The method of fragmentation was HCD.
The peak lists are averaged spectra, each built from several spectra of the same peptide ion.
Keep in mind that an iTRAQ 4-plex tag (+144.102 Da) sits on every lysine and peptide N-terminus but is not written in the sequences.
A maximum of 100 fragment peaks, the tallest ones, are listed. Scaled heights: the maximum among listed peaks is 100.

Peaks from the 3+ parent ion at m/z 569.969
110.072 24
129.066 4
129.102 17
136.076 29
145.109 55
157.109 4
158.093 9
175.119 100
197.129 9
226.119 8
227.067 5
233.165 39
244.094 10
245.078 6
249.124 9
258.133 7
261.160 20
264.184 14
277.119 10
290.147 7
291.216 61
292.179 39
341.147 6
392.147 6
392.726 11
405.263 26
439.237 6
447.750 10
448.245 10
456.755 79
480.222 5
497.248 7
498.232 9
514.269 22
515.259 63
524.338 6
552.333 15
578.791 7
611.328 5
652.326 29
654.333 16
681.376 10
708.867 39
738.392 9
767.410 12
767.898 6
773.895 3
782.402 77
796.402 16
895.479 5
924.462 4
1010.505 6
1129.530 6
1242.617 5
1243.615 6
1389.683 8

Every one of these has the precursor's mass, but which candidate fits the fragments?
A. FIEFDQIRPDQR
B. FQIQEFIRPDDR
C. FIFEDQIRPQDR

Best fit: C

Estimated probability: 0.99
Annotation:
145.109 → cleaved tag
157.109 → y(1)-H2O
158.093 → y(1)-NH3
175.119 → y(1)
226.119 → int(PQ)
227.067 → int(ED-H2O)
233.165 → int(IF-CO)
244.094 → int(DQ)
245.078 → int(ED)
249.124 → int(FE-CO)
258.133 → y(4)++
261.160 → int(IF)
264.184 → a(1)
277.119 → int(FE)
290.147 → y(2)
292.179 → b(1)
341.147 → int(PQD)
392.147 → int(FED)
392.726 → y(6)++
405.263 → b(2)
447.750 → y(7)-H2O++
448.245 → y(7)-NH3++
456.755 → y(7)++
497.248 → y(4)-H2O
498.232 → y(4)-NH3
514.269 → y(8)++
515.259 → y(4)
524.338 → a(3)
552.333 → b(3)
578.791 → y(9)++
652.326 → y(10)++
654.333 → y(5)-NH3
681.376 → b(4)
708.867 → y(11)++
796.402 → b(5)
895.479 → y(7)-NH3
924.462 → b(6)
1010.505 → y(8)-NH3